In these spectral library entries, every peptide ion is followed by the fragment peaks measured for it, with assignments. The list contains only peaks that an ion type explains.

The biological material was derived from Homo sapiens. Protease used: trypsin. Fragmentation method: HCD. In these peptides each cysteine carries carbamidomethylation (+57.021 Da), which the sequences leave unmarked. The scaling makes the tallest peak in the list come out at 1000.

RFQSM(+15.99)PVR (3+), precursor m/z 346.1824
169.132 | 44 internal PV-CO
175.118 | 279 y1
186.123 | 44 y3²⁺
197.127 | 50 internal PV
251.131 | 174 b4-H2O²⁺
274.186 | 48 y2
304.175 | 224 b2
324.849 | 621 p-CH4SO³⁺
353.228 | 45 y3-H2O
354.210 | 70 y3-NH3
371.239 | 1000 y3
404.238 | 43 a3
432.234 | 226 b3
491.270 | 62 a4
501.255 | 400 b4-H2O
518.273 | 24 y4
519.265 | 229 b4
541.306 | 25 y5-CH4SO
Assignment confidence: firm, 99%

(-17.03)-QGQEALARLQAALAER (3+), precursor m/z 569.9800
169.061 | 124 b2
175.119 | 230 y1
186.087 | 162 internal GQ
240.098 | 58 internal QE-H2O
258.108 | 143 internal QE
269.124 | 101 a3
280.092 | 79 b3-NH3
297.119 | 795 b3
329.145 | 85 internal QEA
341.229 | 60 internal LAR
375.198 | 142 y3
409.135 | 99 b4-NH3
426.161 | 387 b4
469.288 | 70 internal ARLQ
479.189 | 58 b5-H2O
480.172 | 75 b5-NH3
488.283 | 162 y4
497.198 | 269 b5
514.304 | 279 y9²⁺
541.308 | 60 y5-H2O
549.822 | 865 y10²⁺
559.320 | 195 y5
606.364 | 1000 y11²⁺
630.356 | 298 y6
641.883 | 713 y12²⁺
697.397 | 67 y13-H2O²⁺
697.897 | 78 y13-NH3²⁺
706.404 | 276 y13²⁺
758.418 | 113 y7
837.414 | 81 b8
871.499 | 115 y8
Assignment confidence: good, 90%

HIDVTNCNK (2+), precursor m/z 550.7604
110.072 | 1000 Imm-H
129.103 | 566 y1-H2O
130.086 | 215 y1-NH3
133.043 | 50 Imm-C(cam)
147.113 | 291 y1
216.098 | 37 internal TN
223.155 | 888 a2
251.150 | 402 b2
261.155 | 181 y2
348.168 | 51 b3-H2O
366.176 | 49 b3
421.188 | 91 y3
437.251 | 47 a4
465.240 | 143 b4
535.229 | 96 y4
636.275 | 115 y5
680.332 | 35 b6
718.314 | 35 y6-NH3
735.345 | 109 y6
850.373 | 413 y7
963.450 | 137 y8
Assignment confidence: firm, 99%

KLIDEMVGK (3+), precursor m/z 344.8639
129.103 | 411 y1-H2O
130.087 | 87 y1-NH3
147.113 | 286 y1
186.125 | 69 y2-H2O
204.135 | 1000 y2
303.204 | 957 y3
337.260 | 61 b3-H2O
355.271 | 132 b3
434.243 | 324 y4
470.297 | 398 b4
581.329 | 76 b5-H2O
599.341 | 691 b5
730.380 | 72 b6
Assignment confidence: firm, 99%